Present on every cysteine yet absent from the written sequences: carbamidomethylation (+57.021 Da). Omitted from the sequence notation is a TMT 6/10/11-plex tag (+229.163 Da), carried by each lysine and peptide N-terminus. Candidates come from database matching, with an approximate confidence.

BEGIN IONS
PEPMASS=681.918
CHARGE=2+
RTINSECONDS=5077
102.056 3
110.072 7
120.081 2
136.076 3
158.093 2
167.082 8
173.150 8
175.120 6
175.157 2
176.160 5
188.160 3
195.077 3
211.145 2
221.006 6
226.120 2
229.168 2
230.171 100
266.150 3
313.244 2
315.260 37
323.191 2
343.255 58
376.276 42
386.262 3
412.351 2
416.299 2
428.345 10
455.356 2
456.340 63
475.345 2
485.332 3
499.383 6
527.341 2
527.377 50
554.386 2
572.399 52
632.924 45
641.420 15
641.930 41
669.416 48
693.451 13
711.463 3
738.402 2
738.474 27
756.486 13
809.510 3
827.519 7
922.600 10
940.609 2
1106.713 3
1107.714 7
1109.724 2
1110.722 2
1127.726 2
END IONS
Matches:
  IIAPS(+79.97)PVK - 99%
PTMs: phosphorylation on S5
Monoisotopic mass: 1361.8089 Da
Bond coverage: 6 of 7
Organism: Mus musculus
Observed mass: 1361.821 Da
Assignments:
cleaved tag: 230.171
b2: 456.340
b1: 343.255
y3: 572.399
b3: 527.377
precursor-H3PO4^2+: 632.924
y1: 376.276
a1: 315.260
y5-H3PO4: 738.474
y4-H3PO4: 641.420
b5-H3PO4: 693.451
y7-H3PO4: 922.600
a2: 428.345
a3: 499.383
y6-H3PO4: 809.510
y2: 475.345
y3-H2O: 554.386

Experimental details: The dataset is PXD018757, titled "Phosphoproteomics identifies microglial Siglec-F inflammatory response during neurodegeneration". In terms of species, the sample is from Mus musculus. Experimental condition: method: TMT labelled, phosphopeptide enrichment, LC-MS/MS. Proteins were cut into peptides with trypsin. The technique used to fragment the peptides was HCD.